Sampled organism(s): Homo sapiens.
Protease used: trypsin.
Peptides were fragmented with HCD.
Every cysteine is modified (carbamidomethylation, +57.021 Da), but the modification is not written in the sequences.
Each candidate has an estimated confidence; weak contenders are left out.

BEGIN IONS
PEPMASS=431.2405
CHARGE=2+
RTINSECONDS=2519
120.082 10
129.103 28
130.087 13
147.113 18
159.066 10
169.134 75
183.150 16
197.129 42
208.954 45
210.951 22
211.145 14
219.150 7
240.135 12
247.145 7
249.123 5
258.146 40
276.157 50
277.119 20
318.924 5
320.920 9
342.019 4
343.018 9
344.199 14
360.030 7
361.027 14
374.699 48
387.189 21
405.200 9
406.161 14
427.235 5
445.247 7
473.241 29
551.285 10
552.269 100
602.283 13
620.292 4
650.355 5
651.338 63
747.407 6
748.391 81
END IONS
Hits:
1. IPVFQ[Deamidated]EK (very strong, 99%)
Modifications: deamidation on Q5 | Formula: C41H64N8O12 | Stretches of unproven order: none
Matched peaks: F immonium at 120.082, y1-18 at 129.103, y1-17 at 130.087, y1 at 147.113, int. PV-28 at 169.134, a2 at 183.150, int. PV at 197.129, b2 at 211.145, int. VF-28 at 219.150, int. VF at 247.145, int. FQ[Deamidated]-28 at 249.123, y2-18 at 258.146, y2 at 276.157, int. FQ[Deamidated] at 277.119, int. PVF at 344.199, y6^2+ at 374.699, y3-18 at 387.189, y3 at 405.200, int. FQ[Deamidated]E at 406.161, int. PVFQ[Deamidated] at 473.241, y4 at 552.269, int. PVFQ[Deamidated]E at 602.283, y5 at 651.338, y6 at 748.391